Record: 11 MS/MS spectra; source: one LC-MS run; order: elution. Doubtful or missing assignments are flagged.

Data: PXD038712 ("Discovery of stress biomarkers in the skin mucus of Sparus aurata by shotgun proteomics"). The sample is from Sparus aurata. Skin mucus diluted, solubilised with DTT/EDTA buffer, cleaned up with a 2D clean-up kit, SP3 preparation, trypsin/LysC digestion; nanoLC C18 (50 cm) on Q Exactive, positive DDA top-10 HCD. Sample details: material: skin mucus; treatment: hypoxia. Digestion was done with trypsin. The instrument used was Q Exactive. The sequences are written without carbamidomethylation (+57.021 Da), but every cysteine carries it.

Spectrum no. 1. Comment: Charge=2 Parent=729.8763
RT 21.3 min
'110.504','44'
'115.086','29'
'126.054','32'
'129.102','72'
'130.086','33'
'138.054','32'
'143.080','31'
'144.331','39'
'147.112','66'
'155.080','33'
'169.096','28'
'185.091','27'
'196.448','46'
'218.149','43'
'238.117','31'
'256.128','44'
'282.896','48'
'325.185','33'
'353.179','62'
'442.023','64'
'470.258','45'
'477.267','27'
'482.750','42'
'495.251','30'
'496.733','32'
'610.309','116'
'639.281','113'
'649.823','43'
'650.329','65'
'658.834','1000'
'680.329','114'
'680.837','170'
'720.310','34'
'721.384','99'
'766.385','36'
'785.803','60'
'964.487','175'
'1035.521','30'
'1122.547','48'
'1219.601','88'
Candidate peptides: {"AAPPSAPTSTTTSAAK": "confident"}
Mass error: +1.3 ppm
Fragment ions:
'110.504','44' ?
'115.086','29' a2
'126.054','32' ?
'129.102','72' y1-H2O
'130.086','33' y1-NH3
'138.054','32' ?
'143.080','31' b2
'144.331','39' ?
'147.112','66' y1
'155.080','33' ?
'169.096','28' AP internal
'185.091','27' PS internal
'196.448','46' ?
'218.149','43' y2
'238.117','31' PSA-H2O internal
'256.128','44' PSA internal
'282.896','48' ?
'325.185','33' ?
'353.179','62' APPS internal
'442.023','64' ?
'470.258','45' ?
'477.267','27' y5
'482.750','42' y10++
'495.251','30' b6
'496.733','32' ?
'610.309','116' y13++
'639.281','113' ?
'649.823','43' y14-H2O++
'650.329','65' y14-NH3++
'658.834','1000' y14++
'680.329','114' ?
'680.837','170' ?
'720.310','34' ?
'721.384','99' ?
'766.385','36' y8
'785.803','60' ?
'964.487','175' y10
'1035.521','30' y11
'1122.547','48' y12
'1219.601','88' y13

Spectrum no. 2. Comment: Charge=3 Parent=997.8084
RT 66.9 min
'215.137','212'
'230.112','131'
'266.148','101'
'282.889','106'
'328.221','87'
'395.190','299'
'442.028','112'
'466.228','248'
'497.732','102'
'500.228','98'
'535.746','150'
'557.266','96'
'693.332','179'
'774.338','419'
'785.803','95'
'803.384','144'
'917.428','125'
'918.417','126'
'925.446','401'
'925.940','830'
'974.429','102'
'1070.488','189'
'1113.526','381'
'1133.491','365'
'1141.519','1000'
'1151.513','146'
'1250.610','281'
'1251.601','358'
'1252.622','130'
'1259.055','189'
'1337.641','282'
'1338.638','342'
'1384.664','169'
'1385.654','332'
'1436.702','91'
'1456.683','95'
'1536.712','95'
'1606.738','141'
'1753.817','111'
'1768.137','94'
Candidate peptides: {"FPEREDPQAAPPAEAPIQEN[Deamidated]GEANGEVK": "leaning", "FPEREDPQAAPPAEAPIQ[Deamidated]ENGEANGEVK": "doubtful"}
Fragment ions for the first candidate:
'215.137','212' ?
'230.112','131' ?
'266.148','101' APP internal
'282.889','106' ?
'328.221','87' ?
'395.190','299' PPAE internal
'442.028','112' ?
'466.228','248' PPAEA internal
'497.732','102' ?
'500.228','98' b8++
'535.746','150' b9++
'557.266','96' ?
'693.332','179' y13++
'774.338','419' b6
'785.803','95' ?
'803.384','144' y8
'917.428','125' y18-NH3++
'918.417','126' y9
'925.446','401' ?
'925.940','830' y18++
'974.429','102' ?
'1070.488','189' b9
'1113.526','381' a10
'1133.491','365' ?
'1141.519','1000' b10
'1151.513','146' ?
'1250.610','281' ?
'1251.601','358' ?
'1252.622','130' ?
'1259.055','189' ?
'1337.641','282' ?
'1338.638','342' ?
'1384.664','169' ?
'1385.654','332' y13
'1436.702','91' ?
'1456.683','95' y14
'1536.712','95' ?
'1606.738','141' b15
'1753.817','111' y17
'1768.137','94' ?

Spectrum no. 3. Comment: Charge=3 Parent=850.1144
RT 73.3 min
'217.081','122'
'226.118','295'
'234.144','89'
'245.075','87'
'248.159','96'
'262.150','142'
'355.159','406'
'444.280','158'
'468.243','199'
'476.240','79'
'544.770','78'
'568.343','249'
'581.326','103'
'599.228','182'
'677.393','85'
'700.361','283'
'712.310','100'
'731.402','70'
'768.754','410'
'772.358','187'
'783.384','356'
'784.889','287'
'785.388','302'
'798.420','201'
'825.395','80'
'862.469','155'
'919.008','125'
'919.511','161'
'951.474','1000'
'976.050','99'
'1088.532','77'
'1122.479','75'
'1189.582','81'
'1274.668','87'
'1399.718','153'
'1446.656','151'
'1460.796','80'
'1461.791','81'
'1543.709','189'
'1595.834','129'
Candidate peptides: {"DEPQEIIKPVPITHPAPSSTYTK": "confident"}
Mass error: -0.3 ppm
Fragment ions:
'217.081','122' a2
'226.118','295' PQ internal
'234.144','89' ?
'245.075','87' b2
'248.159','96' y2
'262.150','142' ?
'355.159','406' EPQ internal
'444.280','158' ?
'468.243','199' b8-H2O++
'476.240','79' y9++
'544.770','78' y10++
'568.343','249' ?
'581.326','103' PQEII internal
'599.228','182' b5
'677.393','85' ?
'700.361','283' y13++
'712.310','100' b6
'731.402','70' ?
'768.754','410' y21+++
'772.358','187' ?
'783.384','356' y7
'784.889','287' ?
'785.388','302' ?
'798.420','201' y15++
'825.395','80' b7
'862.469','155' y16++
'919.008','125' y17++
'919.511','161' y17++ isotope
'951.474','1000' y9
'976.050','99' ?
'1088.532','77' y10
'1122.479','75' ?
'1189.582','81' y11
'1274.668','87' precursor++
'1399.718','153' y13
'1446.656','151' ?
'1460.796','80' b13
'1461.791','81' b13 isotope
'1543.709','189' ?
'1595.834','129' y15

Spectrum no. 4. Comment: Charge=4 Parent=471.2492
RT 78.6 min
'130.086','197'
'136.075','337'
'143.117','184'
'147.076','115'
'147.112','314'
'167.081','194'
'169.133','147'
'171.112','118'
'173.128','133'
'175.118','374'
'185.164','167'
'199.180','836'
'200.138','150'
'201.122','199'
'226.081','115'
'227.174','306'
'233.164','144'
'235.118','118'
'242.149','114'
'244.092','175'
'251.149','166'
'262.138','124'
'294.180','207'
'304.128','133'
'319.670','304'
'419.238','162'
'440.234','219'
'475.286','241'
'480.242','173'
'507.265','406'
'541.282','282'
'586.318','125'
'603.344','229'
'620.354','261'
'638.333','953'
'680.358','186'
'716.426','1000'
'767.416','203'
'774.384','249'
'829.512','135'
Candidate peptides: {"APHLPSGGGLENLPTGAHR isolated at M+1": "fairly confident"}
Fragment ions:
'130.086','197' ?
'136.075','337' ?
'143.117','184' ?
'147.076','115' ?
'147.112','314' ?
'167.081','194' ?
'169.133','147' ?
'171.112','118' ?
'173.128','133' ?
'175.118','374' y1
'185.164','167' ?
'199.180','836' ?
'200.138','150' ?
'201.122','199' ?
'226.081','115' ?
'227.174','306' ?
'233.164','144' ?
'235.118','118' ?
'242.149','114' ?
'244.092','175' ?
'251.149','166' ?
'262.138','124' y5-H2O++
'294.180','207' ?
'304.128','133' ?
'319.670','304' y6++
'419.238','162' b4
'440.234','219' y4
'475.286','241' ?
'480.242','173' ?
'507.265','406' ?
'541.282','282' y5
'586.318','125' ?
'603.344','229' ?
'620.354','261' ?
'638.333','953' y6
'680.358','186' ?
'716.426','1000' ?
'767.416','203' ?
'774.384','249' b9
'829.512','135' ?

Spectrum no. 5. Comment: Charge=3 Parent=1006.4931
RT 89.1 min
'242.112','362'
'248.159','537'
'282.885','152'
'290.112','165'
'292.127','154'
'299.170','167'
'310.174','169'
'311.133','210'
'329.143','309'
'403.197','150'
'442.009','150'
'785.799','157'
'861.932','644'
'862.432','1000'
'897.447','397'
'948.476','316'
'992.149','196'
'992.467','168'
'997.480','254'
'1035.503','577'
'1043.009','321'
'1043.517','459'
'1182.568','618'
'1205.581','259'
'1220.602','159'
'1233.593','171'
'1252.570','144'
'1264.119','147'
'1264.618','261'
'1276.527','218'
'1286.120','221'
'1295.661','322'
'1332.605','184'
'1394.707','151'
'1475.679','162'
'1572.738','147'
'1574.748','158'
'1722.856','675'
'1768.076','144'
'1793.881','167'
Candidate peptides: {"TSTGTSGPSRYQAPGSSVLFSSNLRDDTK isolated at M+1": "fairly confident"}
Fragment ions:
'242.112','362' SGP internal
'248.159','537' y2
'282.885','152' ?
'290.112','165' ?
'292.127','154' YQ internal
'299.170','167' ?
'310.174','169' ?
'311.133','210' ?
'329.143','309' b4-H2O
'403.197','150' ?
'442.009','150' ?
'785.799','157' ?
'861.932','644' y16++
'862.432','1000' y16++ isotope
'897.447','397' y17++
'948.476','316' y8
'992.149','196' ?
'992.467','168' ?
'997.480','254' ?
'1035.503','577' y9
'1043.009','321' y19++
'1043.517','459' y19++ isotope
'1182.568','618' y10
'1205.581','259' ?
'1220.602','159' ?
'1233.593','171' ?
'1252.570','144' ?
'1264.119','147' ?
'1264.618','261' ?
'1276.527','218' ?
'1286.120','221' ?
'1295.661','322' y11
'1332.605','184' ?
'1394.707','151' y12
'1475.679','162' ?
'1572.738','147' ?
'1574.748','158' ?
'1722.856','675' y16
'1768.076','144' ?
'1793.881','167' y17

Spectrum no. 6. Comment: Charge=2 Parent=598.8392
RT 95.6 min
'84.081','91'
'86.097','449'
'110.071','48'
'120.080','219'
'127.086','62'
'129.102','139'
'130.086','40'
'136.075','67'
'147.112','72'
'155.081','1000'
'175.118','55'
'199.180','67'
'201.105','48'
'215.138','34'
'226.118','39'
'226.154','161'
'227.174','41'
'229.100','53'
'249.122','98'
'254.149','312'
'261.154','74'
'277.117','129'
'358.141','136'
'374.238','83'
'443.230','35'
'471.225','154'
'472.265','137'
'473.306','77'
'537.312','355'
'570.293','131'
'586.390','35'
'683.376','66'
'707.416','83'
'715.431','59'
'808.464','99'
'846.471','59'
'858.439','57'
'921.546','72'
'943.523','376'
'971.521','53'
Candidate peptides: {"PGVPMEIVLNK": "confident"}
Mass error: +0.3 ppm
Fragment ions:
'84.081','91' K-NH3 immonium
'86.097','449' L/I immonium
'110.071','48' ?
'120.080','219' ?
'127.086','62' a2
'129.102','139' y1-H2O
'130.086','40' y1-NH3
'136.075','67' ?
'147.112','72' y1
'155.081','1000' b2
'175.118','55' ?
'199.180','67' ?
'201.105','48' PM-CO internal
'215.138','34' ?
'226.118','39' ?
'226.154','161' a3
'227.174','41' ?
'229.100','53' PM internal
'249.122','98' ?
'254.149','312' b3
'261.154','74' y2
'277.117','129' ?
'358.141','136' PME internal
'374.238','83' y3
'443.230','35' ?
'471.225','154' PMEI internal
'472.265','137' y8++
'473.306','77' y4
'537.312','355' ?
'570.293','131' PMEIV internal
'586.390','35' y5
'683.376','66' PMEIVL internal
'707.416','83' ?
'715.431','59' y6
'808.464','99' ?
'846.471','59' y7
'858.439','57' ?
'921.546','72' ?
'943.523','376' y8
'971.521','53' ?

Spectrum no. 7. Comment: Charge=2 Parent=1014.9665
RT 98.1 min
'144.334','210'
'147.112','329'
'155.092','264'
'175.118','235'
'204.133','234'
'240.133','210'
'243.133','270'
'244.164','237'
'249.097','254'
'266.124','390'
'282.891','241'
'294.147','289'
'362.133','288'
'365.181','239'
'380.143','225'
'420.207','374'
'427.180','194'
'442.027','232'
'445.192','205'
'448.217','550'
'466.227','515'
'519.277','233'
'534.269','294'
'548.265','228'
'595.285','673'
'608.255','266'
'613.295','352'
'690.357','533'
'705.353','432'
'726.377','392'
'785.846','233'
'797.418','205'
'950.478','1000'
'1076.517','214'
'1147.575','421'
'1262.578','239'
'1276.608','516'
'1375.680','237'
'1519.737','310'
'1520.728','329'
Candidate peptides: {"ESYEGSVEENTIGVEVMR isolated at M+1": "fairly confident"}
Fragment ions:
'144.334','210' ?
'147.112','329' ?
'155.092','264' ?
'175.118','235' y1
'204.133','234' ?
'240.133','210' ?
'243.133','270' ?
'244.164','237' ?
'249.097','254' ?
'266.124','390' ?
'282.891','241' ?
'294.147','289' ?
'362.133','288' b3-H2O
'365.181','239' ?
'380.143','225' b3
'420.207','374' ?
'427.180','194' ?
'442.027','232' ?
'445.192','205' SVEE internal
'448.217','550' ?
'466.227','515' ?
'519.277','233' ?
'534.269','294' y4
'548.265','228' ?
'595.285','673' ?
'608.255','266' ?
'613.295','352' ?
'690.357','533' y6
'705.353','432' ?
'726.377','392' ?
'785.846','233' ?
'797.418','205' ?
'950.478','1000' ?
'1076.517','214' ?
'1147.575','421' y10
'1262.578','239' ?
'1276.608','516' y11
'1375.680','237' y12
'1519.737','310' y14
'1520.728','329' y14 isotope

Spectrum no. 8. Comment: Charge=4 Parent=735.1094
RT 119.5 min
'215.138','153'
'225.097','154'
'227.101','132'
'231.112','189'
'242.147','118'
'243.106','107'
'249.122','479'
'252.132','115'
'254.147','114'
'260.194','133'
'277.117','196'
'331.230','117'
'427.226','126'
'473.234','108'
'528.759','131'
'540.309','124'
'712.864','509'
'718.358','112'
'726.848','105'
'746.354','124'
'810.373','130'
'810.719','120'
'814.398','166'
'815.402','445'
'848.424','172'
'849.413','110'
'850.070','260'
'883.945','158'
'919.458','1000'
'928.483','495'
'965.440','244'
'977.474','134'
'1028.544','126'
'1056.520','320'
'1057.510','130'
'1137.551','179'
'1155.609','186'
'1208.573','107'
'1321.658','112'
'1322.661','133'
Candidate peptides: {"EFLTQNNHWAGVDPATVHPELNGAYR isolated at M+1": "fairly confident"}
Fragment ions:
'215.138','153' LT internal
'225.097','154' ?
'227.101','132' PE internal
'231.112','189' ?
'242.147','118' ?
'243.106','107' QN internal
'249.122','479' a2
'252.132','115' ?
'254.147','114' ?
'260.194','133' ?
'277.117','196' b2
'331.230','117' ?
'427.226','126' ?
'473.234','108' b4-H2O
'528.759','131' y9++
'540.309','124' ?
'712.864','509' y13++
'718.358','112' ?
'726.848','105' ?
'746.354','124' ?
'810.373','130' ?
'810.719','120' ?
'814.398','166' ?
'815.402','445' ?
'848.424','172' y16++
'849.413','110' ?
'850.070','260' ?
'883.945','158' y17++
'919.458','1000' y8
'928.483','495' ?
'965.440','244' ?
'977.474','134' ?
'1028.544','126' ?
'1056.520','320' y9
'1057.510','130' ?
'1137.551','179' ?
'1155.609','186' ?
'1208.573','107' ?
'1321.658','112' ?
'1322.661','133' ?

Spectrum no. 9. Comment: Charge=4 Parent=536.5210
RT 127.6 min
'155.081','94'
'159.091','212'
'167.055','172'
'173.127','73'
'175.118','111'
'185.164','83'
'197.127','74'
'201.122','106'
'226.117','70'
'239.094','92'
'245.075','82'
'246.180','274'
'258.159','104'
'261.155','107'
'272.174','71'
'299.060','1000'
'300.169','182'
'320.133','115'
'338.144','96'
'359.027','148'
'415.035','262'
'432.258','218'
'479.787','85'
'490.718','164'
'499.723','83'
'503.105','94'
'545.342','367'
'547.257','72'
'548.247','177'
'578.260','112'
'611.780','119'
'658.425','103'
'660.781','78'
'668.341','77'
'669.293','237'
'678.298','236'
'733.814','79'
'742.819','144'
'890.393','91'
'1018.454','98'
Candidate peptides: {"EAHQFNRDLEDEILWVK isolated at M+1": "fairly confident"}
Fragment ions:
'155.081','94' ?
'159.091','212' W immonium
'167.055','172' ?
'173.127','73' ?
'175.118','111' ?
'185.164','83' ?
'197.127','74' ?
'201.122','106' ?
'226.117','70' ?
'239.094','92' ?
'245.075','82' ED internal
'246.180','274' y2
'258.159','104' ?
'261.155','107' ?
'272.174','71' LW-CO internal
'299.060','1000' ?
'300.169','182' LW internal
'320.133','115' b3-H2O
'338.144','96' b3
'359.027','148' ?
'415.035','262' ?
'432.258','218' y3
'479.787','85' ?
'490.718','164' b8-H2O++
'499.723','83' b8++
'503.105','94' ?
'545.342','367' y4
'547.257','72' b9-H2O++
'548.247','177' ?
'578.260','112' ?
'611.780','119' b10-H2O++
'658.425','103' y5
'660.781','78' ?
'668.341','77' ?
'669.293','237' b11-H2O++
'678.298','236' b11++
'733.814','79' b12-H2O++
'742.819','144' b12++
'890.393','91' ?
'1018.454','98' ?

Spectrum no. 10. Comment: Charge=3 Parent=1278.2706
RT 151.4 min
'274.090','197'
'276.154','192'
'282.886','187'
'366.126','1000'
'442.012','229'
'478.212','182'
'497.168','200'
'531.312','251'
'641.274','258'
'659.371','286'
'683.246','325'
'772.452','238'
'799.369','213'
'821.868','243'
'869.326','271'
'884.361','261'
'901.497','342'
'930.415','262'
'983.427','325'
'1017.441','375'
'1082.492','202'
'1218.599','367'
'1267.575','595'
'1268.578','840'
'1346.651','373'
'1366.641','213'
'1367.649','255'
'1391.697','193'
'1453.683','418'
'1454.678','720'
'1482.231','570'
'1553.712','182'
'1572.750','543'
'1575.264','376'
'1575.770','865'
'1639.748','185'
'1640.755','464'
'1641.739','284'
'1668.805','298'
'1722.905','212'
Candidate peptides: {"SYDMWWGTLGTVRPFSNFNPEQDAMEIQAALEK isolated at M+1": "fairly confident"}
Fragment ions:
'274.090','197' ?
'276.154','192' y2
'282.886','187' ?
'366.126','1000' b3
'442.012','229' ?
'478.212','182' ?
'497.168','200' b4
'531.312','251' y5
'641.274','258' ?
'659.371','286' y6
'683.246','325' b5
'772.452','238' y7
'799.369','213' ?
'821.868','243' ?
'869.326','271' b6
'884.361','261' ?
'901.497','342' y8
'930.415','262' ?
'983.427','325' ?
'1017.441','375' ?
'1082.492','202' y19-H2O++
'1218.599','367' y11
'1267.575','595' ?
'1268.578','840' ?
'1346.651','373' y12
'1366.641','213' ?
'1367.649','255' ?
'1391.697','193' ?
'1453.683','418' ?
'1454.678','720' ?
'1482.231','570' y27++
'1553.712','182' b13
'1572.750','543' y14
'1575.264','376' y28++
'1575.770','865' y28++ isotope
'1639.748','185' ?
'1640.755','464' ?
'1641.739','284' ?
'1668.805','298' ?
'1722.905','212' ?

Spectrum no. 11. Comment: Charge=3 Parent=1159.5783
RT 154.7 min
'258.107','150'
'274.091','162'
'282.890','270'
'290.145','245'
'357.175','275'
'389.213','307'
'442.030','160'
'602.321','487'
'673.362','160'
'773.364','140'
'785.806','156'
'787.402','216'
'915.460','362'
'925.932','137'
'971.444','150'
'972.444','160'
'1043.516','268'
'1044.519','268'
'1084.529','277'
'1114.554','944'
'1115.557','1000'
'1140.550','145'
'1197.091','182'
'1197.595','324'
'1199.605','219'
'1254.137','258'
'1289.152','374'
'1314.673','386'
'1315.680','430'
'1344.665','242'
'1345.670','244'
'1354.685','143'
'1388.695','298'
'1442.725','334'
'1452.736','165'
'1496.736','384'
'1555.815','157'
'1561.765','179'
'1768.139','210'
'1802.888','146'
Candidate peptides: {"VEQESQAQALLDQTINMLQSIAQQNANVVDR and a sodium ion in place of a proton (+21.982 Da), position not fixed by the fragments": "fairly confident"}
Fragment ions:
'258.107','150' EQ internal
'274.091','162' ?
'282.890','270' ?
'290.145','245' y2
'357.175','275' b3
'389.213','307' y3
'442.030','160' ?
'602.321','487' y5
'673.362','160' y6
'773.364','140' ?
'785.806','156' ?
'787.402','216' y7
'915.460','362' y8
'925.932','137' ?
'971.444','150' b9
'972.444','160' b9 isotope
'1043.516','268' y9
'1044.519','268' y9 isotope
'1084.529','277' b10
'1114.554','944' y10
'1115.557','1000' y10 isotope
'1140.550','145' y20++
'1197.091','182' y21++
'1197.595','324' b11
'1199.605','219' ?
'1254.137','258' ?
'1289.152','374' y23++
'1314.673','386' y12
'1315.680','430' y12 isotope
'1344.665','242' y24-NH3++
'1345.670','244' ?
'1354.685','143' ?
'1388.695','298' y25++
'1442.725','334' y13
'1452.736','165' y26++
'1496.736','384' ?
'1555.815','157' y14
'1561.765','179' ?
'1768.139','210' ?
'1802.888','146' ?